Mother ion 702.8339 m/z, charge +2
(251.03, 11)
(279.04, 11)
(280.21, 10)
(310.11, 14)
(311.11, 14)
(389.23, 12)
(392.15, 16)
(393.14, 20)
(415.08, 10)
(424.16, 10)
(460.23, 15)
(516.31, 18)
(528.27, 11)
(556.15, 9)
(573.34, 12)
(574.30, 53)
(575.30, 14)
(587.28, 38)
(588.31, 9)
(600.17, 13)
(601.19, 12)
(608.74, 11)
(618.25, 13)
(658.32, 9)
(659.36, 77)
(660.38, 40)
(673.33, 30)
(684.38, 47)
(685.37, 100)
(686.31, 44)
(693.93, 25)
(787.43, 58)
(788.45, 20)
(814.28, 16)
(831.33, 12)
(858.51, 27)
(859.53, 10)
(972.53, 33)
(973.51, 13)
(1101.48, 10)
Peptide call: STDENANVNALEK
Chance of being right: 0.99
Elemental formula: C56H93N17O25
Calculated mass: 1403.6529 Da
From protein: Putative glutamine transport system substrate-binding protein (HNR31_003498, A0A7V9Z9S1)
Residues: 27-39
Precursor neutral mass: 1403.653 Da
Stretches of unproven order: L11-K13
Fragment matches:
- 389.23: y3
- 415.08: b4-18
- 460.23: y4
- 574.30: y5
- 575.30: y5 M+1
- 608.74: y11^2
- 618.25: b6
- 659.36: y12^2
- 673.33: y6
- 693.93: p-18^2
- 787.43: y7
- 788.45: y7 M+1
- 814.28: b8-17
- 831.33: b8
- 858.51: y8
- 859.53: y8 M+1
- 972.53: y9
- 973.51: y9 M+1
- 1101.48: y10

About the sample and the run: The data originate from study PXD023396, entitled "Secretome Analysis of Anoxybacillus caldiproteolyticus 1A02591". The sample derives from Thermaerobacillus caldiproteolyticus. The sample: strain: 1A02591; material: culture supernatant (secretome); medium: casein medium (0.3% casein, 0.2% yeast extract, artificial seawater, pH 7.5); time: 12 h growth at 55°C; extract: TCA/acetone precipitated proteins, trypsin digest; genome: JAEILW000000000. Proteolysis: trypsin. Mass spectrometer: LTQ Orbitrap Elite. Fragmentation method: CID. Fragment tolerance: 0.5 m/z.